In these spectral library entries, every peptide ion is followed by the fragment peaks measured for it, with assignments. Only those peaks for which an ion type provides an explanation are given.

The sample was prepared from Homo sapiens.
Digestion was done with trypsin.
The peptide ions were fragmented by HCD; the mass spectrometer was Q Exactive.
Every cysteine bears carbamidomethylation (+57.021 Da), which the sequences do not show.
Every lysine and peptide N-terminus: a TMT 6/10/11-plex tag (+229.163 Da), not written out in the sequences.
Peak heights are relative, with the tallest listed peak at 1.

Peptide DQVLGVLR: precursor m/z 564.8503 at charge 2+
101.071, 0.03 immonium Q
112.087, 0.06 immonium R-17
157.109, 0.02 y1-18
158.093, 0.17 y1-17
175.119, 0.79 y1
185.165, 0.03 int. VL-28
200.140, 0.02 int. QV-28
213.160, 0.03 int. VL
228.134, 0.02 int. QV
230.171, 0.38 intact tag
270.182, 0.07 int. VLG
271.177, 0.25 y2-17
288.204, 0.07 y2
345.198, 0.27 b1
370.246, 0.03 y3-17
398.240, 0.02 int. QVLG
427.267, 0.05 y4-17
444.294, 0.10 y4
445.262, 0.08 a2
473.257, 0.34 b2
540.351, 0.04 y5-17
544.331, 0.14 a3
555.847, 0.09 precursor-18(2+)
556.341, 0.05 precursor-17(2+)
557.378, 0.15 y5
572.326, 0.48 b3
656.449, 0.10 y6
657.415, 0.03 a4
685.411, 0.22 b4
714.436, 0.02 a5
725.404, 0.02 b5-17
742.432, 1.00 b5
767.479, 0.06 y7-17
784.506, 0.56 y7
813.506, 0.19 a6
841.500, 0.44 b6
926.590, 0.02 a7
954.584, 0.08 b7
Estimated confidence: almost certain

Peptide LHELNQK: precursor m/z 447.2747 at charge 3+
101.071, 0.03 immonium Q
102.055, 0.29 immonium E
110.071, 0.36 immonium H
228.134, 0.01 int. LN
230.170, 0.72 intact tag
240.661, 0.49 b2(2+)
244.158, 0.02 y2-17(2+)
249.098, 0.02 int. HE-18
267.109, 0.03 int. HE
296.177, 0.02 b3-18(2+)
305.182, 0.44 b3(2+)
315.260, 0.24 a1
343.255, 0.75 b1
359.250, 0.02 y1-17
361.724, 0.07 b4(2+)
376.277, 0.48 y1
409.741, 0.02 b5-18(2+)
410.233, 0.02 b5-17(2+)
418.746, 0.04 b5(2+)
452.319, 0.22 a2
480.314, 1.00 b2
486.325, 0.06 y2-18
487.309, 0.20 y2-17
504.335, 0.28 y2
581.362, 0.13 a3
601.352, 0.15 y3-17
609.357, 0.46 b3
618.379, 0.32 y3
694.446, 0.02 a4
714.436, 0.05 y4-17
722.441, 0.03 b4
731.464, 0.05 y4
836.485, 0.02 b5
843.480, 0.02 y5-17
860.508, 0.01 y5
Estimated confidence: almost certain

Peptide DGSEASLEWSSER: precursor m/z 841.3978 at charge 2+
102.055, 0.06 immonium E
112.087, 0.05 immonium R-17
157.108, 0.03 y1-18
158.092, 0.08 y1-17
159.091, 0.25 immonium W
175.119, 0.46 y1
201.124, 0.03 int. SL
217.082, 0.05 int. SE
230.170, 0.59 intact tag
287.135, 0.05 y2-17
304.162, 0.06 y2
345.197, 1.00 b1
374.167, 0.06 y3-17
391.194, 0.06 y3
402.219, 0.03 b2
478.226, 0.07 y4
489.250, 0.04 b3
590.299, 0.06 a4
618.294, 0.09 b4
647.278, 0.06 y5-17
661.336, 0.05 a5
664.305, 0.26 y5
689.331, 0.09 b5
748.369, 0.05 a6
758.354, 0.10 b6-18
776.364, 0.19 b6
793.349, 0.05 y6
832.393, 0.08 precursor-18(2+)
871.438, 0.05 b7-18
889.448, 0.13 b7
990.490, 0.04 a8
993.463, 0.06 y8
1018.491, 0.32 b8
1064.500, 0.13 y9
1193.545, 0.03 y10
1280.569, 0.04 y11
1319.586, 0.07 y12-18
1337.596, 0.84 y12
Estimated confidence: almost certain

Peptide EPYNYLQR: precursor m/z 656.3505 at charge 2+
101.071, 0.03 immonium Q
112.087, 0.07 immonium R-17
136.076, 0.39 immonium Y
157.108, 0.04 y1-18
158.092, 0.10 y1-17
175.119, 0.63 y1
230.170, 0.84 intact tag
233.129, 0.10 int. PY-28
242.150, 0.08 int. LQ
250.119, 0.04 int. YN-28
261.123, 0.08 int. PY
278.114, 0.10 int. YN
286.151, 0.14 y2-17
303.178, 0.06 y2
331.218, 0.51 a1
359.213, 0.67 b1
375.166, 0.29 int. PYN
391.197, 0.05 int. NYL
399.233, 0.06 y3-17
416.262, 0.07 y3
456.266, 0.11 b2
538.230, 0.16 int. PYNY
562.300, 0.05 y4-17
579.324, 0.11 y4
591.335, 0.07 a3
619.330, 0.19 b3
647.835, 0.04 precursor-17(2+)
651.314, 0.07 int. PYNYL
693.367, 0.10 y5
705.379, 0.06 a4
733.373, 0.54 b4
779.375, 0.05 int. PYNYLQ
856.433, 0.04 y6
868.443, 0.16 a5
896.437, 0.35 b5
936.456, 0.09 y7-17
953.485, 1.00 y7
1009.518, 0.12 b6
Estimated confidence: almost certain

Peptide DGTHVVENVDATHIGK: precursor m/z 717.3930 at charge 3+
110.071, 0.40 immonium H
211.119, 0.03 int. TH-28
223.155, 0.11 int. HI-28
229.118, 0.03 int. VE
230.170, 0.17 intact tag
239.114, 0.08 int. TH
244.093, 0.03 int. EN
251.150, 0.06 int. HI
310.151, 0.04 int. ATH
311.661, 0.03 b4-18(2+)
320.667, 0.63 b4(2+)
325.151, 0.02 int. VEN-18
342.224, 0.14 y4(2+)
343.162, 0.05 int. VEN
345.198, 0.07 b1
352.198, 0.02 int. THI
370.201, 0.46 b5(2+)
376.276, 0.13 y1
392.749, 0.03 y5(2+)
419.736, 0.21 b6(2+)
425.178, 0.02 int. DATH
433.298, 1.00 y2
475.272, 0.04 a3
484.257, 0.31 b7(2+)
503.267, 0.21 b3
541.279, 0.27 b8(2+)
546.383, 0.69 y3
590.813, 0.11 b9(2+)
612.332, 0.09 a4
639.323, 0.05 b10-18(2+)
639.814, 0.04 b10-17(2+)
640.327, 0.52 b4
648.327, 0.21 b10(2+)
683.442, 0.28 y4
683.845, 0.06 b11(2+)
711.399, 0.10 a5
725.363, 0.07 b12-18(2+)
739.395, 0.29 b5
784.490, 0.11 y5
802.898, 0.02 b13(2+)
838.464, 0.15 b6
855.527, 0.09 y6
967.507, 0.08 b7
970.554, 0.12 y7
1069.622, 0.03 y8
1081.550, 0.09 b8
1180.619, 0.04 b9
1183.664, 0.03 y9
1295.647, 0.09 b10
1312.708, 0.02 y10
1366.680, 0.05 b11
1449.721, 0.06 b12-18
1467.729, 0.02 b12
Estimated confidence: almost certain